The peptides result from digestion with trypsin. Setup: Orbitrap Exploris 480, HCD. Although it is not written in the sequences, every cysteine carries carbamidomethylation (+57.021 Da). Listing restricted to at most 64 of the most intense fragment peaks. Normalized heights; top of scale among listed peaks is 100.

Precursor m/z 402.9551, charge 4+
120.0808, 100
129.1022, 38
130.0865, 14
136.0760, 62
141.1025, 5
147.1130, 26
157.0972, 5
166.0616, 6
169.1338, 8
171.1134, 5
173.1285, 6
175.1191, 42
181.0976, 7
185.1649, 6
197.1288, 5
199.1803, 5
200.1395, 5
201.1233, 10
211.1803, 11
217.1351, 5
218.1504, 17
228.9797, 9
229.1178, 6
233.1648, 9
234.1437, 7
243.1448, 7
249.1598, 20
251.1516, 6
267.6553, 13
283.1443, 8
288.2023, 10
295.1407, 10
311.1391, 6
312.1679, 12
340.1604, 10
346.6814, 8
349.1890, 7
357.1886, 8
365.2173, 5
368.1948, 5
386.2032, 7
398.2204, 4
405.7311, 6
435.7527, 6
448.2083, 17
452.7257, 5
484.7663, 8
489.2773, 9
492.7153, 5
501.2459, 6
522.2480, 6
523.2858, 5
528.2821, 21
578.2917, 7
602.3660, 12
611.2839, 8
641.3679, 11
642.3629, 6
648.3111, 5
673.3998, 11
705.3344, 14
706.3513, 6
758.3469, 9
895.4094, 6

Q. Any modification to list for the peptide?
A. Nope.

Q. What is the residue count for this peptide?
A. 14 residues.

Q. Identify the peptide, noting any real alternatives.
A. KGGNPFIHFFDMAK
Reliability: very high, 99%

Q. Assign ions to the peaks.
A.
ion	m/z
Imm-F	120.0808
y1-H2O+	129.1022
y1-NH3+	130.0865
y1+	147.1130
y2-H2O+	200.1395
y2-NH3+	201.1233
y2+	218.1504
b3+	243.1448
b4-NH3+	340.1604
y3+	349.1890
b4+	357.1886
internal FIH	398.2204
y7++	448.2083
y9++	578.2917
y5+	611.2839
y6+	758.3469
y7+	895.4094

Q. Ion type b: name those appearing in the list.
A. b3 and b4.

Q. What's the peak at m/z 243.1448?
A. Ion b3+ is the peak at m/z 243.1448: the first 3 residues (KGG), charge 1+.